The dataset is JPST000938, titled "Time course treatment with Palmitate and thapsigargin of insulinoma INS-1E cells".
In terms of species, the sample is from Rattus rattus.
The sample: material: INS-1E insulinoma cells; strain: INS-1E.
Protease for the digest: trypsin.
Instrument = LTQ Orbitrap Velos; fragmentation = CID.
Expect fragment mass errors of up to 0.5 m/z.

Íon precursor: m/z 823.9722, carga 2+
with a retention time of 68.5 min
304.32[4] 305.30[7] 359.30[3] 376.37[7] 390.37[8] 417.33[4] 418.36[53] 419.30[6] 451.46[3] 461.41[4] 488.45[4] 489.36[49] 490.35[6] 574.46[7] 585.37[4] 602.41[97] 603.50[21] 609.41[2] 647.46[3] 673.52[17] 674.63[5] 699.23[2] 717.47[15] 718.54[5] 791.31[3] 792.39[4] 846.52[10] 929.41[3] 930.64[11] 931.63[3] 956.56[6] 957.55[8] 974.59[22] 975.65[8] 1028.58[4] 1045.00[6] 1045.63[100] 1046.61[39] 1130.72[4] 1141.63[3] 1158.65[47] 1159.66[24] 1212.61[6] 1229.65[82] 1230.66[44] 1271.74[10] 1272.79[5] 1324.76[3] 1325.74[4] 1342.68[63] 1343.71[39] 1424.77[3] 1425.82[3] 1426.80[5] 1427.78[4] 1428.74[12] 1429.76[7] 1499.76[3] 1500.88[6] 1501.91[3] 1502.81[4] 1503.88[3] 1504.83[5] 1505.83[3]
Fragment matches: y3 (376.37), y5 (602.41), y6 (717.47), y7 (846.52), y8 (974.59), y9 (1045.63), y10 (1158.65), y11 (1229.65), b1 (418.36), b4 (673.52), b6 (930.64), b9 (1271.74), y5-17 (585.37), y8-18 (956.56), y8-17 (957.55), y11-17 (1212.61), a1 (390.37), a2 (461.41), a3 (574.46), a8 (1130.72), y4 or b2 (489.36), b1 isotope (419.30), y5 isotope (603.50), b4 isotope (674.63), y6 isotope (718.54), b6 isotope (931.63), y8 isotope (975.65), y9 isotope (1046.61), y10 isotope (1159.66), y11 isotope (1230.66), b9 isotope (1272.79)
Best hit: (+304.21)-LALAQEDLISNR - 99%
Formula: C64[13C]7H123N20[15N]O23; Intensity explained: 76%; Source protein: Early endosome antigen 1 (Eea1, A0A8I6AIN6); Position in protein: 1203-1214; Neutral mass: 1645.930 Da